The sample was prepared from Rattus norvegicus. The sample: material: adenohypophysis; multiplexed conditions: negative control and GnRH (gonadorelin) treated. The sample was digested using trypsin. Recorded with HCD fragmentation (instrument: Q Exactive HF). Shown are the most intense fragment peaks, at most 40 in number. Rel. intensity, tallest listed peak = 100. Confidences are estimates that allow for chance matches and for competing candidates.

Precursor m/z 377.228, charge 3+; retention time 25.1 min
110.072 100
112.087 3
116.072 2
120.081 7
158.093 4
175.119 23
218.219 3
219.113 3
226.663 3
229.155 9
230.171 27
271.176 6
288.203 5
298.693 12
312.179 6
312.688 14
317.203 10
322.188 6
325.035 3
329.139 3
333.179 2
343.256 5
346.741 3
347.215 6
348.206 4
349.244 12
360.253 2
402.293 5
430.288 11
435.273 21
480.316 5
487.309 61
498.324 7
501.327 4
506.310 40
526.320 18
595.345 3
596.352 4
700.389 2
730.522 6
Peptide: [+229.1629]-SIGHAFIR
Conf.: 0.99
Monoisotopic mass: 1128.6607 Da; Matched intensity: 75%; Backbone bonds with an ion: 7 of 7; Taxon: Rattus norvegicus; Precursor neutral mass: 1128.662 Da; Stretches of unproven order: none
Fragment assignments: 175.12 [y1+] | 288.20 [y2+] | 435.27 [y3+] | 506.31 [y4+] | 322.19 [y5++] | 700.39 [y6+] | 317.20 [b1+] | 430.29 [b2+] | 487.31 [b3+] | 312.69 [b4++] | 348.21 [b5++] | 158.09 [y1-NH3+] | 271.18 [y2-NH3+] | 402.29 [a2+] | 219.11 [AF internal] | 110.07 [imm. H] | 112.09 [imm. R-NH3] | 120.08 [imm. F] | 230.17 [cleaved tag]